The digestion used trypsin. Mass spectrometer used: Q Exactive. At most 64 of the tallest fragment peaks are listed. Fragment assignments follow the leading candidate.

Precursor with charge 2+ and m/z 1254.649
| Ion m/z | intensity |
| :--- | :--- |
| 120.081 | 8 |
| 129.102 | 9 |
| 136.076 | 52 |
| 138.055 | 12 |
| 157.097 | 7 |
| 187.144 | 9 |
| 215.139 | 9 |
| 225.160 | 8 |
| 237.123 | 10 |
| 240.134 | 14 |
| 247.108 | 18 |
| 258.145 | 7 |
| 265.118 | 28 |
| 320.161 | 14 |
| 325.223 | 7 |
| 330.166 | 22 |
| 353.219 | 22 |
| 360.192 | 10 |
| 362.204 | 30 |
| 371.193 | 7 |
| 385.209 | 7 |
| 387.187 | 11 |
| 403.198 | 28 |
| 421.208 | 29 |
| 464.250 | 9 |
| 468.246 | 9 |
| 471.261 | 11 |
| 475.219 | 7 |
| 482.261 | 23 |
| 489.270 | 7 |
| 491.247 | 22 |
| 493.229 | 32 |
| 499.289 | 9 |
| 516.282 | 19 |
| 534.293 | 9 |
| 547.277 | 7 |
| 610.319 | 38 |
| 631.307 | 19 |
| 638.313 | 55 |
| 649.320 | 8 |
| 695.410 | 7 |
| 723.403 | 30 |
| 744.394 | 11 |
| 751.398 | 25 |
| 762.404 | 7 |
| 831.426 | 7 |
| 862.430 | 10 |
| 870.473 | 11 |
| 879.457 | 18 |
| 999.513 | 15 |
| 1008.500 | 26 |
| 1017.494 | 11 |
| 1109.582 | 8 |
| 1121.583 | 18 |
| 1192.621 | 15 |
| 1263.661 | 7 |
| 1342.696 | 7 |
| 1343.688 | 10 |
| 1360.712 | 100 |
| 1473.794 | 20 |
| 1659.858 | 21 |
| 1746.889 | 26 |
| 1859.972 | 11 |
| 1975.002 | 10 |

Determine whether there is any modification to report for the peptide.
Negative.

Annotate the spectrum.
y3 at 362.204, y4 at 491.247, y5 at 638.313, y6 at 751.398, y7 at 879.457, y8 at 1008.500, y9 at 1121.583, y10 at 1192.621, y11 at 1263.661, y12 at 1360.712, y13 at 1473.794, y15 at 1659.858, y16 at 1746.889, y17 at 1859.972, y18 at 1975.002, b2 at 157.097, b3 at 320.161, b4 at 421.208, b5 at 534.293, b6 at 649.320, b7 at 762.404, y2-NH3 at 258.145, y7-NH3 at 862.430, y12-H2O at 1342.696, y12-NH3 at 1343.688, b4-H2O at 403.198, b5-H2O at 516.282, b6-H2O at 631.307, b7-H2O at 744.394, b8-H2O at 831.426, b10-H2O at 1017.494, a2 at 129.102, internal TL-CO at 187.144, internal TL at 215.139, internal YT-CO at 237.123, internal PAA at 240.134, internal YT-H2O at 247.108, internal YT at 265.118, internal TLD at 330.166, internal LPAA at 353.219, internal LEQ at 371.193, internal AALE at 385.209, internal LSGE at 387.187, internal PAALE at 482.261, internal YTLD at 493.229, internal PAALEQ at 610.319, immonium F at 120.081, immonium Y at 136.076

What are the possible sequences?
1) GVYTLDLSGELPAALEQIFESQK (confidence 99%)

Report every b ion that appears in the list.
b2, b3, b4, b5, b6 and b7.

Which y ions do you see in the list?
y3, y4, y5, y6, y7, y8, y9, y10, y11, y12, y13, y15, y16, y17 and y18.

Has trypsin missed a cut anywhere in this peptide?
None.